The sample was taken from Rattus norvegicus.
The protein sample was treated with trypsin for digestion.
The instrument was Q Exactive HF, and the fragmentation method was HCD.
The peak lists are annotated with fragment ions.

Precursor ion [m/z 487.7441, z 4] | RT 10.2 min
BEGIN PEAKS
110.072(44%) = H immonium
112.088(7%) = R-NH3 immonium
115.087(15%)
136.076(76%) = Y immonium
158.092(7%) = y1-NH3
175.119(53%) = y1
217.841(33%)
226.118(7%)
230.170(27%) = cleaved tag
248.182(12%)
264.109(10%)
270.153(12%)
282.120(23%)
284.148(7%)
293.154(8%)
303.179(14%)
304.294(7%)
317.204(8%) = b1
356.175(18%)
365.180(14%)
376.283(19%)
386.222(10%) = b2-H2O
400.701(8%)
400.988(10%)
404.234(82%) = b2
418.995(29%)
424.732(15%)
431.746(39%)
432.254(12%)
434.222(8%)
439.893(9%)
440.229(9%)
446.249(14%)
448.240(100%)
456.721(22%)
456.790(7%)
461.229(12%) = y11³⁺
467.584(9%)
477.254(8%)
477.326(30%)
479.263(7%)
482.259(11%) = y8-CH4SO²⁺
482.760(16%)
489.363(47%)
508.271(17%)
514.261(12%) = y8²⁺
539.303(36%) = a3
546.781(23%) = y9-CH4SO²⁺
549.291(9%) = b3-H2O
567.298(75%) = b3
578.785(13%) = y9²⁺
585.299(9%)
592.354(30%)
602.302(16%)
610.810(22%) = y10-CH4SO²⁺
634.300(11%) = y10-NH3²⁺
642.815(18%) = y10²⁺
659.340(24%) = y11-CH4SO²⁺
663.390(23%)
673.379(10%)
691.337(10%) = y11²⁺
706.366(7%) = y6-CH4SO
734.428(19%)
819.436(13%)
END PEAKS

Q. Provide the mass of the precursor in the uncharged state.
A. Subtract 1.00728 from the m/z and multiply the result by 4: 1946.947 Da.

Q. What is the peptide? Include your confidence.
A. (+229.16)-SSYPQETRPVHM(+15.99)DR
Probability correct: 99%

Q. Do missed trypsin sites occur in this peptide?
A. None present.

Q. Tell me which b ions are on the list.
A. b1, b2 and b3.

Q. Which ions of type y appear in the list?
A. y1, y8, y9, y10 and y11.

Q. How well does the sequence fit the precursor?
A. The deviation from the calculated m/z of 487.7441 is +0.1 ppm.